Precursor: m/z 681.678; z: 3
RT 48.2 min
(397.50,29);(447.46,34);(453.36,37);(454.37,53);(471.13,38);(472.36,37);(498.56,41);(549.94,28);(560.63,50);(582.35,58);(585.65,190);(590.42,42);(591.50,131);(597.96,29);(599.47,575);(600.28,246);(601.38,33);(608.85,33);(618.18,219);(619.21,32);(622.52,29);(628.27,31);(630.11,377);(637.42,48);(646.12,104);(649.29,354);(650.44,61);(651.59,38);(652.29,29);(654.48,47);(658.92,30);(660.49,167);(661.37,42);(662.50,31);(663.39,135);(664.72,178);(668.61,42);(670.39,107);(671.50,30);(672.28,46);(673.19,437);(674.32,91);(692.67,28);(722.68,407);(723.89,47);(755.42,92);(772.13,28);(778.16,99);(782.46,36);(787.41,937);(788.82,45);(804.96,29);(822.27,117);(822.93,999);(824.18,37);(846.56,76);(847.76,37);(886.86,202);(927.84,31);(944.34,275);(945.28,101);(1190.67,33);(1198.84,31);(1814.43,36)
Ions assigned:
471.13,b5
582.35,b6-H2O
585.65,y16-H2O+++ or y16-NH3+++
590.42,y11-H2O++
591.50,y16+++
599.47,y11++
608.85,b12++
630.11,y17+++
649.29,y12++
722.68,y13++
778.16,y14-H2O++
822.27,y15++
846.56,b8
886.86,y16++ or b17++
944.34,y17++
Peptide matches:
* GVDQAEM(+15.99)VPSSVANEKIPR (prob. 0.90)
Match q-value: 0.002
Precursor neutral mass: 2042.012 Da
Order taken from the database: G1-V2, P9-V12, A13-R19

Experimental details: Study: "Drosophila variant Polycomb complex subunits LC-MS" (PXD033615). The sample material stems from Drosophila melanogaster. Sample conditions: material: embryo nuclear extract; time: 12 to 24 h embryos; treatment: bait Ez and Jarid2 (split-tag); genotype: split-tag transgenic line; method: split-tag affinity purification. The digestion used trypsin. Fragmentation = CID. Fragment m/z values are accurate only to about 0.5.